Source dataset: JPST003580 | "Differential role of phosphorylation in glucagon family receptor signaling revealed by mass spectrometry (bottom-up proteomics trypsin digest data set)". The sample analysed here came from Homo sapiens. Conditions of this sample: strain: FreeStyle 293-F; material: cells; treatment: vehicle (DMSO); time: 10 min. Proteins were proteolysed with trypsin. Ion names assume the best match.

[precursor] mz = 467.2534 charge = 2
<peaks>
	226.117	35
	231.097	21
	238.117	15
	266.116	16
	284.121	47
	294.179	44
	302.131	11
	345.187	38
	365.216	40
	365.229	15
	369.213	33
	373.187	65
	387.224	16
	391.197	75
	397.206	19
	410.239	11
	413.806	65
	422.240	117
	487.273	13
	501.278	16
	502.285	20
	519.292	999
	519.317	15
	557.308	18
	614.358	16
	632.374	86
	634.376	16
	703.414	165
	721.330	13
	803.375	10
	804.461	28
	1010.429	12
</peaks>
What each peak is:
| m/z | ion |
|---|---|
| 519.29 | y4 |
| 703.41 | y6 |
| 632.37 | y5 |
| 373.19 | internal SRE |
| 284.12 | b3-H2O |
| 231.10 | b2 |
| 397.21 | b4-H2O |
| 614.36 | y5-H2O |
| 501.28 | y4-H2O |
| 302.13 | b3 |
First choice: TEALSREK
Confidence: probable, 85%
PTMs: none
Protein match: Centrosomal protein of 85 kDa (CEP85, Q6P2H3)
Observed mass: 932.492 Da
Residues the ladder does not order: T1-E2, S5-K8